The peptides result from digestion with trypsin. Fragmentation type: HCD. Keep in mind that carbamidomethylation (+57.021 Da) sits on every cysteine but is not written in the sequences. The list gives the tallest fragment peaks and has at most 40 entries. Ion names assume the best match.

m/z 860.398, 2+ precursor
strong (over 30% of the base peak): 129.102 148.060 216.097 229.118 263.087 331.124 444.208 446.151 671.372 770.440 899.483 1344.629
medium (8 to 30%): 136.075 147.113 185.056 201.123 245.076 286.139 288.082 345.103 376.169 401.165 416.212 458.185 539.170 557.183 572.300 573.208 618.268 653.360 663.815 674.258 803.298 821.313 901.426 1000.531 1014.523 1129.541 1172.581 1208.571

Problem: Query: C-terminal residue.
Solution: Glutamate, written E.

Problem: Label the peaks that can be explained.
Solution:
y1 +E: 148.060
y2 +D: 263.087
y3 +L: 376.169
y8: 821.313
b2 +TN: 216.097
b3 +D: 331.124
b4 +L: 444.208
b5 +K: 572.300
b6 +V: 671.372
b7 +V: 770.440
b8 +E: 899.483
b9 +T: 1000.531
b11 +GD: 1172.581
b13 +GD: 1344.629
y2-H2O: 245.076
y8-H2O: 803.298
b6-H2O: 653.360
b13-H2O++: 663.815
a4: 416.212
internal DL-CO: 201.123
internal DL: 229.118
internal GDL: 286.139
internal DGD: 288.082
internal GDGD: 345.103
internal DGDL: 401.165

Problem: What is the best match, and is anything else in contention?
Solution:
* TNDLKVVETGDGDLDE, 99%